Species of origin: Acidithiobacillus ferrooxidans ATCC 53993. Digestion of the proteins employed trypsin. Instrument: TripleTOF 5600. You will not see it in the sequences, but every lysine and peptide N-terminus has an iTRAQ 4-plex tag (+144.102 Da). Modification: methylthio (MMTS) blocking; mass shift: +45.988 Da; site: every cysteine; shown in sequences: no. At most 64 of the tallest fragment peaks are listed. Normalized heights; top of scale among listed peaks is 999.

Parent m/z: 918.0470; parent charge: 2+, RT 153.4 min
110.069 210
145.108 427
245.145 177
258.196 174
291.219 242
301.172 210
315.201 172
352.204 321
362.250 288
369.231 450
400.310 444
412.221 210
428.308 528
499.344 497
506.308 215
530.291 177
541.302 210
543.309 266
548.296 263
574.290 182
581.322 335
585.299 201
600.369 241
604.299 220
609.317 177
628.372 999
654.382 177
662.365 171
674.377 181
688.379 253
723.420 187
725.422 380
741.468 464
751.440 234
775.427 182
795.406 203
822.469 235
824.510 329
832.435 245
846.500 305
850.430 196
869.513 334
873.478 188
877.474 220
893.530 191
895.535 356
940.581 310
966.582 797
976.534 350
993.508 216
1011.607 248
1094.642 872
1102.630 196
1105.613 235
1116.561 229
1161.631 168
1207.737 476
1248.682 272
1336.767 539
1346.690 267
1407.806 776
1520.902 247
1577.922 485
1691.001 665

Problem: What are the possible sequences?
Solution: LGLAELQAAVALTAPPR
Posterior probability: 0.99

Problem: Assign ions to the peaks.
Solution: 258.196 b1, 352.204 y3-NH3, 369.231 y3, 400.310 a3, 428.308 b3, 499.344 b4, 541.302 y5, 628.372 b5, 654.382 y6, 725.422 y7, 741.468 b6, 824.510 y8, 869.513 b7, 895.535 y9, 940.581 b8, 966.582 y10, 1011.607 b9, 1094.642 y11, 1207.737 y12, 1336.767 y13, 1407.806 y14, 1520.902 y15, 1577.922 y16

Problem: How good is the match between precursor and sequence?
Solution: m/z calculated: 918.0472. Resulting error: -0.2 ppm.